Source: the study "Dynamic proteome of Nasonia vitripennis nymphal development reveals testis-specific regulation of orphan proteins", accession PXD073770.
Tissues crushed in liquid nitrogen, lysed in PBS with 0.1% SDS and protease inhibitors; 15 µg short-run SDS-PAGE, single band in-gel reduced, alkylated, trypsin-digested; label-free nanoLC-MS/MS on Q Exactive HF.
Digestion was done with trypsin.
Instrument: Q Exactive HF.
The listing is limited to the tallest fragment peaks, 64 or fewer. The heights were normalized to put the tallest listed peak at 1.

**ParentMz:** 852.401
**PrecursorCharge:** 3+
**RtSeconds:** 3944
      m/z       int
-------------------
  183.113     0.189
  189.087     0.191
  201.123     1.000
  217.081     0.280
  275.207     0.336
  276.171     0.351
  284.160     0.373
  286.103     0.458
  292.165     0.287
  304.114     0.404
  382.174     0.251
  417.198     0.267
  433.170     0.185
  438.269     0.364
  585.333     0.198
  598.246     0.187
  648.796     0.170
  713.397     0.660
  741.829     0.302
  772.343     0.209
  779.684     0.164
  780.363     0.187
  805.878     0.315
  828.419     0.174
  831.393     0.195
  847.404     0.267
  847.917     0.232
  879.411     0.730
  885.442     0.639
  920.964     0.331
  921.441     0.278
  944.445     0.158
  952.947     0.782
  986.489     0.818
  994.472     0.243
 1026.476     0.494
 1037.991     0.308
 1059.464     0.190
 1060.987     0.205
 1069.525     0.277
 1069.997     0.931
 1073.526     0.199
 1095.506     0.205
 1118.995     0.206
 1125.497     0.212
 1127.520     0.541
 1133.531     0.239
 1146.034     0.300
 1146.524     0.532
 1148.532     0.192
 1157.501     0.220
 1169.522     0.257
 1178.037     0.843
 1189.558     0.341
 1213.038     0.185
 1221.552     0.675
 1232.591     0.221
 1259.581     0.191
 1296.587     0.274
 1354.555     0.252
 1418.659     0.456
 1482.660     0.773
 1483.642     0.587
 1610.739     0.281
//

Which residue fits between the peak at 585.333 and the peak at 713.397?
The observed gap, 128.064, agrees with the residue mass of glutamine (Q), 128.059.

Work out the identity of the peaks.
183.113: b2-H2O; 189.087: internal ST; 201.123: b2; 217.081: internal TD; 275.207: y2; 276.171: internal FK; 284.160: b3-H2O; 286.103: internal STD-H2O; 292.165: internal YK; 304.114: internal STD; 382.174: internal SFF; 417.198: b4; 438.269: y3; 585.333: y4; 648.796: y10²⁺; 713.397: y5; 741.829: y12²⁺; 780.363: b7-H2O; 805.878: y13²⁺; 828.419: y6; 879.411: y14²⁺; 885.442: y7; 944.445: y15-NH3²⁺; 952.947: y15²⁺; 986.489: y8; 1026.476: y16²⁺; 1037.991: y17-CH4SO²⁺; 1059.464: b18²⁺; 1060.987: y17-H2O²⁺; 1069.525: y9-CH4SO; 1069.997: y17²⁺; 1073.526: b9; 1095.506: y18-CH4SO²⁺; 1118.995: y18-NH3²⁺; 1127.520: y18²⁺; 1133.531: y9; 1146.034: y19-CH4SO²⁺; 1169.522: y19-NH3²⁺; 1178.037: y19²⁺; 1213.038: y20-NH3²⁺; 1221.552: y20²⁺; 1232.591: y10-CH4SO; 1259.581: b11; 1296.587: y10; 1418.659: y12-CH4SO; 1482.660: y12; 1610.739: y13

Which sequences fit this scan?
LSTDSFFFKGEYM[Oxidation]TGDQFYKK
P(correct): 99%